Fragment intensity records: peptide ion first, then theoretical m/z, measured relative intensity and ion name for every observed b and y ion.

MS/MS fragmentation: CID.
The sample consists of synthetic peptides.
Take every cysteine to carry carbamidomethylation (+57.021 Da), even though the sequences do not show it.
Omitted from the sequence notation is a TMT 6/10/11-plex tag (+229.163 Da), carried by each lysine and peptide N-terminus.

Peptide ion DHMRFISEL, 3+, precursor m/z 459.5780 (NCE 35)
132.102 / 1 (y1)
241.632 / 1 (b2++)
345.197 / 2 (b1)
348.177 / 2 (y3)
385.202 / 2 (b4++)
448.239 / 10 (y7++)
482.256 / 1 (b2)
515.279 / 21 (b6++)
516.768 / 3 (y8++)
558.795 / 11 (b7++)
623.316 / 100 (b8++)

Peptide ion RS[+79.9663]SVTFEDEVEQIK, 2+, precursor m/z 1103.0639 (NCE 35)
376.276 / 18 (y1)
386.271 / 5 (b1)
489.360 / 9 (y2)
545.303 / 1 (y7++)
609.824 / 1 (y8++)
616.281 / 3 (b8++)
617.418 / 8 (y3)
640.302 / 3 (b3)
680.803 / 3 (b9++)
730.337 / 3 (b10++)
733.882 / 1 (y10++)
739.370 / 2 (b4)
746.461 / 6 (y4)
783.417 / 2 (y11++)
794.858 / 2 (b11++)
826.933 / 2 (y12++)
840.418 / 3 (b5)
845.529 / 9 (y5)
858.888 / 3 (b12++)
910.432 / 4 (y13++)
915.430 / 100 (b13++)
974.572 / 27 (y6)
987.486 / 16 (b6)
1089.599 / 5 (y7)
1116.529 / 3 (b7)
1218.641 / 6 (y8)
1231.556 / 12 (b8)
1360.598 / 4 (b9)
1365.710 / 7 (y9)
1459.667 / 3 (b10)
1466.758 / 7 (y10)
1565.826 / 2 (y11)
1588.709 / 4 (b11)
1652.858 / 2 (y12)
1829.852 / 5 (b13)

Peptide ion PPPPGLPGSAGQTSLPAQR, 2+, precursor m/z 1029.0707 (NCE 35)
327.223 / 2 (b1)
424.276 / 3 (b2)
471.267 / 17 (y4)
584.352 / 3 (y5)
586.805 / 2 (y12++)
635.331 / 5 (y13++)
671.383 / 3 (y6)
675.403 / 17 (b5)
768.910 / 6 (y16++)
772.431 / 8 (y7)
788.487 / 64 (b6)
817.436 / 55 (y17++)
865.963 / 34 (y18++)
885.540 / 2 (b7)
900.490 / 5 (y8)
942.561 / 6 (b8)
957.511 / 11 (y9)
1100.630 / 6 (b10)
1115.580 / 5 (y11)
1157.652 / 2 (b11)
1172.602 / 5 (y12)
1269.655 / 100 (y13)
1285.710 / 6 (b12)
1382.739 / 11 (y14)
1386.758 / 5 (b13)
1439.760 / 8 (y15)
1473.790 / 5 (b14)
1536.813 / 25 (y16)
1586.874 / 25 (b15)
1633.866 / 38 (y17)
1730.918 / 97 (y18)
1883.022 / 8 (b18)

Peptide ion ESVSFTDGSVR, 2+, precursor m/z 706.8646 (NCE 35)
274.187 / 1 (y2)
359.213 / 11 (b1)
418.241 / 88 (y4)
446.245 / 9 (b2)
533.268 / 2 (y5)
545.313 / 13 (b3)
632.345 / 10 (b4)
634.315 / 3 (y6)
779.414 / 9 (b5)
781.384 / 4 (y7)
868.416 / 15 (y8)
880.461 / 6 (b6)
967.484 / 6 (y9)
995.488 / 100 (b7)
1052.510 / 3 (b8)
1054.516 / 19 (y10)
1139.542 / 7 (b9)
1238.610 / 5 (b10)

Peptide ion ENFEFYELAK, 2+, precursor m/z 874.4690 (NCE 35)
359.213 / 21 (b1)
376.276 / 43 (y1)
447.313 / 44 (y2)
473.256 / 24 (b2)
500.289 / 2 (y6++)
560.397 / 59 (y3)
620.324 / 24 (b3)
638.345 / 2 (y8++)
689.440 / 41 (y4)
749.367 / 100 (b4)
852.503 / 47 (y5)
896.435 / 58 (b5)
999.571 / 78 (y6)
1059.499 / 37 (b6)
1128.614 / 38 (y7)
1188.541 / 65 (b7)
1275.682 / 21 (y8)
1301.625 / 36 (b8)
1372.662 / 50 (b9)
1389.725 / 40 (y9)

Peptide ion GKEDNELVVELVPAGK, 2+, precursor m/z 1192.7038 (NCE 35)
376.276 / 3 (y1)
433.297 / 9 (y2)
504.334 / 3 (y3)
601.387 / 100 (y4)
644.450 / 3 (b2)
672.382 / 13 (b8++)
700.456 / 15 (y5)
721.916 / 9 (b9++)
773.492 / 5 (b3)
786.438 / 32 (b10++)
813.540 / 10 (y6)
842.980 / 13 (b11++)
888.519 / 36 (b4)
892.514 / 6 (b12++)
941.040 / 1 (b13++)
942.582 / 12 (y7)
1002.562 / 5 (b5)
1005.070 / 2 (b15++)
1041.651 / 15 (y8)
1049.612 / 2 (y15++)
1131.605 / 11 (b6)
1140.719 / 7 (y9)
1244.689 / 11 (b7)
1253.803 / 4 (y10)
1343.757 / 20 (b8)
1382.846 / 3 (y11)
1442.826 / 18 (b9)
1496.889 / 21 (y12)
1571.868 / 15 (b10)
1611.916 / 3 (y13)
1684.952 / 30 (b11)
1740.958 / 2 (y14)
1784.021 / 83 (b12)
1952.110 / 2 (b14)

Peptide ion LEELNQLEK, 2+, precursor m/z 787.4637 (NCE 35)
343.254 / 29 (b1)
376.276 / 74 (y1)
472.297 / 61 (b2)
487.298 / 8 (y6++)
505.318 / 53 (y2)
601.339 / 100 (b3)
618.402 / 48 (y3)
714.424 / 60 (b4)
746.461 / 29 (y4)
828.466 / 45 (b5)
860.504 / 76 (y5)
956.525 / 57 (b6)
973.588 / 71 (y6)
1069.609 / 49 (b7)
1102.631 / 66 (y7)
1198.652 / 61 (b8)
1231.673 / 56 (y8)

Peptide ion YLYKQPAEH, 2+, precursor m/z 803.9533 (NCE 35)
393.234 / 6 (b1)
453.209 / 8 (y4)
506.318 / 6 (b2)
513.823 / 4 (b4++)
577.852 / 18 (b5++)
626.379 / 2 (b6++)
661.897 / 21 (b7++)
669.381 / 5 (b3)
726.419 / 100 (b8++)
938.526 / 6 (y6)
1026.639 / 8 (b4)
1101.589 / 6 (y7)
1154.697 / 18 (b5)
1214.673 / 5 (y8)
1322.787 / 3 (b7)
1451.830 / 9 (b8)